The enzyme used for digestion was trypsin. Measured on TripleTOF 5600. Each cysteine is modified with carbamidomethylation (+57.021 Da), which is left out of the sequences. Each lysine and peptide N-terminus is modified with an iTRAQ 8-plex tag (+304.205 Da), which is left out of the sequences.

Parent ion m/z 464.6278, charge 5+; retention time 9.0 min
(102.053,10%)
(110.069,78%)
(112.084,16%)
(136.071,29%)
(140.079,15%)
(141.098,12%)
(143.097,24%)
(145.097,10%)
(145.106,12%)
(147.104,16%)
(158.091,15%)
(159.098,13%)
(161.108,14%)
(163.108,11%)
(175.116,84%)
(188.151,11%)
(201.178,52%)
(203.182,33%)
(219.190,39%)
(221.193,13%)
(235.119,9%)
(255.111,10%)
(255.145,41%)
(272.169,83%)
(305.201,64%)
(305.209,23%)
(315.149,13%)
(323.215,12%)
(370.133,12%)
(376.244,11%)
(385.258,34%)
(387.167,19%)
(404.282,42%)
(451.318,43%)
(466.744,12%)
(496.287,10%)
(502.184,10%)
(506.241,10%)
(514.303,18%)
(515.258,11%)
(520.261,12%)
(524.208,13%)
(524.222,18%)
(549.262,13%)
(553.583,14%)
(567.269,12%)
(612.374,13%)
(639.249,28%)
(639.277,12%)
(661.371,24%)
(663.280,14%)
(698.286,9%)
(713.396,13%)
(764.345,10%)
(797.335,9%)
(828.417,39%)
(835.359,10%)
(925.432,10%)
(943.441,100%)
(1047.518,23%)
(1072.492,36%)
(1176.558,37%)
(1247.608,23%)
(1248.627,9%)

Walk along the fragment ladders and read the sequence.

Precursor m/z = 464.6278, charge = 5+, neutral mass = 2318.103 Da.

The y-ion series, read from the C-terminus, with a start of 19.018 (water plus a proton):
y1 175.116: +156.098 = R
y2 272.169: +97.053 = P
y3 385.258: +113.089 = L/I
y4 514.303: +129.045 = E
y5 661.371: +147.068 = F
y ion 1047.518: +386.147 = an open gap
y ion 1176.558: +129.040 = E
y ion 1247.608: +71.050 = A
From the final y ion to the full peptide (MH+): 1071.50 = an open gap

In the b series, reading runs from the N-terminus and begins at a proton (1.007):
b ion 713.396: +712.389 = an open gap
b ion 828.417: +115.021 = D
b ion 943.441: +115.024 = D
b ion 1072.492: +129.051 = E

What the steps support is [712.389]DDEAE[386.147]FELPR; they leave the rest open. L is written for L/I.

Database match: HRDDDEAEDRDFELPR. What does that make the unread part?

Gap 712.389 -> [iTRAQ8plex]-HRD (712.392)
Gap 386.147 -> DRD (386.155)
Peptide mass: 2318.083 Da (calculated).

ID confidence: confident
What each peak is: 175.116 (y1), 272.169 (y2), 385.258 (y3), 514.303 (y4), 661.371 (y5), 466.744 (y7^2+), 1047.518 (y8), 1176.558 (y9), 1247.608 (y10), 713.396 (b3), 828.417 (b4), 943.441 (b5), 1072.492 (b6), 553.583 (b11^3+), 158.091 (y1-17), 255.145 (y2-17), 496.287 (y4-18), 515.258 (y8-18^2+), 925.432 (b5-18), 502.184 (int(RDDD)), 110.069 (imm. H), 305.209 (cleaved tag)